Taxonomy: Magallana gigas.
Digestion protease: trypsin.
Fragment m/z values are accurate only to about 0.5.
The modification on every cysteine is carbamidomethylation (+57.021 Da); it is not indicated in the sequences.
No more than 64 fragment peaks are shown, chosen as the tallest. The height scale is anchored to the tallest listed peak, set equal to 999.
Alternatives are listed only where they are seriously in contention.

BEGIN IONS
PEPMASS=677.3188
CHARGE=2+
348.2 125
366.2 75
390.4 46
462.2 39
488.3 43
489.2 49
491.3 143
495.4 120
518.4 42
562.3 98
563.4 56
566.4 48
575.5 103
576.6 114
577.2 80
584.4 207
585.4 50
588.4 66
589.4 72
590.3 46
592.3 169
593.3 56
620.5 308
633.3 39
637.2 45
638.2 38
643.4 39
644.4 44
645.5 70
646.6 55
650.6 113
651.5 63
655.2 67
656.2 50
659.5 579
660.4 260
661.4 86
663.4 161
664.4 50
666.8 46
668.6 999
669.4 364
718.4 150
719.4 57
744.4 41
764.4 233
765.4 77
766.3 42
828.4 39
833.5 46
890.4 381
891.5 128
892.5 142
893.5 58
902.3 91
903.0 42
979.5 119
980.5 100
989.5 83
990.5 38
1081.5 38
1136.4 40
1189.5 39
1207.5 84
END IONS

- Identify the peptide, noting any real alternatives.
  GESTSQTATCLAK
Confidence in the match: firm, 99%

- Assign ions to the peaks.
  - 462.2: b5
- 491.3: y4
- 562.3: a6
- 575.5: y11-H2O^2
- 584.4: y11^2
- 592.3: y5
- 593.3: y5 13C
- 663.4: y6
- 664.4: y6 13C
- 668.6: p-H2O^2
- 744.4: b8-H2O
- 764.4: y7
- 765.4: y7 13C
- 892.5: y8
- 893.5: y8 13C
- 979.5: y9
- 1136.4: b11
- 1189.5: b12-H2O
- 1207.5: b12

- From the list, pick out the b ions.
  b5, b11 and b12.

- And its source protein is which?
  Torsin-1A-interacting protein 1/2 AAA+ activator domain-containing protein (CGI_10018932, K1Q486), residues 145 to 157.